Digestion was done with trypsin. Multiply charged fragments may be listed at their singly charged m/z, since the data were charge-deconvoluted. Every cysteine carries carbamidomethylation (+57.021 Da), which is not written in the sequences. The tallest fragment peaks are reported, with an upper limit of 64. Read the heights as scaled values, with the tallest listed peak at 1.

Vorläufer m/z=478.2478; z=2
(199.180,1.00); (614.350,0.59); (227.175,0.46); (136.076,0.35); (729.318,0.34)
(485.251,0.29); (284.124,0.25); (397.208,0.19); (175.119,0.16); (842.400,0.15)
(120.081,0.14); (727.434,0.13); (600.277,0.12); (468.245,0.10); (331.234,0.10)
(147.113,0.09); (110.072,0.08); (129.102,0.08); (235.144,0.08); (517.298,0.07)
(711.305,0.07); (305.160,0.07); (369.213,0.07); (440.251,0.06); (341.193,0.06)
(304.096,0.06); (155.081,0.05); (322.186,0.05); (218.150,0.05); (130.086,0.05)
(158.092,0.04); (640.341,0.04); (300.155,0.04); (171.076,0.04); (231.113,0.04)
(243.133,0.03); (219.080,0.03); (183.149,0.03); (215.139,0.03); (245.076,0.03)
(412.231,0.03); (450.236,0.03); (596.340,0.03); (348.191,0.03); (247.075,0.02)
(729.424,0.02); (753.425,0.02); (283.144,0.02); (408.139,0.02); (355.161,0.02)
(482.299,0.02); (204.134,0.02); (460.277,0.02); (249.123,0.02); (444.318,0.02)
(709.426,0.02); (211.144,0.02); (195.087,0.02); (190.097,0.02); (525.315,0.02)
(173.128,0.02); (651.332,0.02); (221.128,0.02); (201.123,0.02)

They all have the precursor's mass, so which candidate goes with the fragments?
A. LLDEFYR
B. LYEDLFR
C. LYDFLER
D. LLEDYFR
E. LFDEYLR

D, which is LLEDYFR.

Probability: 0.99
Annotation: [(175.119, "y1"), (322.186, "y2"), (485.251, "y3"), (600.277, "y4"), (729.318, "y5"), (842.400, "y6"), (227.175, "b2"), (158.092, "y1-NH3"), (305.160, "y2-NH3"), (711.305, "y5-H2O"), (199.180, "a2"), (215.139, "int. LE-CO"), (243.133, "int. LE"), (245.076, "int. ED"), (408.139, "int. EDY"), (120.081, "immonium F"), (136.076, "immonium Y")]